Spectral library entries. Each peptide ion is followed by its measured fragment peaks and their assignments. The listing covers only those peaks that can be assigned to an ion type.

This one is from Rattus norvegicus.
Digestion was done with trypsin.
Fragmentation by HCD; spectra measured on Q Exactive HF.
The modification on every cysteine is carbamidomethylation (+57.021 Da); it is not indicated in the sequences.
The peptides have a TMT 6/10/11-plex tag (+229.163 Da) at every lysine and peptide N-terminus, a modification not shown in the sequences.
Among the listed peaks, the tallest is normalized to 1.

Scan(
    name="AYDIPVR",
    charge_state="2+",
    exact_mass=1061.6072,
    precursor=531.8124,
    peakList={136.076: (0.182, "imm(Y)"), 158.093: (0.051, "y1-NH3"), 175.119: (0.338, "y1"), 230.170: (1.000, "intact tag"), 273.212: (0.150, "a1"), 301.208: (0.555, "b1"), 354.214: (0.109, "y3-NH3"), 371.240: (0.052, "y3"), 484.326: (0.496, "y4"), 579.299: (0.518, "b3"), 692.384: (0.174, "b4")}
)
How sure: fairly high

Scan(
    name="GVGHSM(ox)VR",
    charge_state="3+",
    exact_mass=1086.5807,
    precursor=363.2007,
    peakList={110.072: (1.000, "imm(H)"), 112.087: (0.137, "imm(R-NH3)"), 157.109: (0.051, "y1-H2O"), 158.093: (0.115, "y1-NH3"), 175.119: (0.564, "y1"), 230.170: (0.291, "intact tag"), 257.163: (0.082, "y2-NH3"), 274.188: (0.069, "y2"), 287.192: (0.045, "b1"), 334.191: (0.054, "b5²⁺"), 358.268: (0.059, "a2"), 386.260: (0.118, "b2"), 443.283: (0.343, "b3"), 508.258: (0.073, "y4")}
)
How sure: high